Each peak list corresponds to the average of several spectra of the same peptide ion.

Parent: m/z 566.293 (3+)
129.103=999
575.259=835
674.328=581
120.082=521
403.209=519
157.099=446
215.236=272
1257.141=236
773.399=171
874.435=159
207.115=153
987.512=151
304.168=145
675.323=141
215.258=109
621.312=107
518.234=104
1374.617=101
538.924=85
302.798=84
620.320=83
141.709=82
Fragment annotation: 129.103 [a1], 575.259 [y6], 674.328 [y7], 120.082 [Imm-F], 403.209 [y4], 157.099 [b1], 773.399 [y8], 874.435 [y9], 304.168 [b2], 675.323 [y7 iso1], 621.312 [b5-18], 518.234 [y5]
Rank 1: (carb)-IFSFTALTVVGDGNGR - almost certain
Modifications: carbamylation on the N-terminus
Species: Escherichia coli
Stretches of unproven order: S3-L7, G13-R16

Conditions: The biological source of the sample is Escherichia coli. Fragmentation | HCD.